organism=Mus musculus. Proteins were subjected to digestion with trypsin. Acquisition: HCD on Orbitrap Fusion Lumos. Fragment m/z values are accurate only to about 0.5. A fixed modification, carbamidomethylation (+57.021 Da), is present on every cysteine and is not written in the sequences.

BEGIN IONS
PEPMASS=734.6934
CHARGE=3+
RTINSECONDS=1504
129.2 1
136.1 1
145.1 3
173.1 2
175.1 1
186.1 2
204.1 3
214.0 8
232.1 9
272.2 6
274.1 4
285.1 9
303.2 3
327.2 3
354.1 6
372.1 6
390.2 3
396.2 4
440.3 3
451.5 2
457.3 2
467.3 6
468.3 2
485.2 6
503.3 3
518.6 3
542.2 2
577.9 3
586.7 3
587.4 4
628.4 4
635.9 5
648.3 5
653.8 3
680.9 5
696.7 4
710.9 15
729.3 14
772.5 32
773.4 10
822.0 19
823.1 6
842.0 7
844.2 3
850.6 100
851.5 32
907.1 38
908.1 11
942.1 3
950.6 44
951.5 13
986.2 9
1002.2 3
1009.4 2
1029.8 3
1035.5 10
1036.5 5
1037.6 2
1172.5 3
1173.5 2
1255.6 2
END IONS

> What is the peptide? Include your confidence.
SGSASLGVAANDHPSSLQNHPR
Confidence: 99%

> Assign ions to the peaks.
- 175.1: y1+ +R
- 272.2: y2+ +P
- 1035.5: y9+
- 1172.5: y10+ +H
- 772.5: y14++
- 822.0: y15++ +V
- 850.6: y16++ +G
- 907.1: y17++ +L
- 950.6: y18++ +S
- 986.2: y19++ +A
- 1029.8: y20++ +S
- 145.1: b2+ +SG
- 232.1: b3+ +S
- 303.2: b4+ +A
- 390.2: b5+ +S
- 503.3: b6+ +L
- 214.0: b3-H2O+
- 285.1: b4-H2O+
- 372.1: b5-H2O+
- 485.2: b6-H2O+
- 710.9: b16-H2O++
- 204.1: a3+
- 1036.5: y9+ isotope
- 1173.5: y10+ isotope

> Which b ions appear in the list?
b2, b3, b4, b5 and b6.

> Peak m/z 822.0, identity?
The peak at m/z 822.0 is assigned to y15++, which represents the last 15 residues (VAANDHPSSLQNHPR), charge 2+.

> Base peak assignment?
Peak m/z 850.6 -> y16++: the last 16 residues (GVAANDHPSSLQNHPR), charge 2+.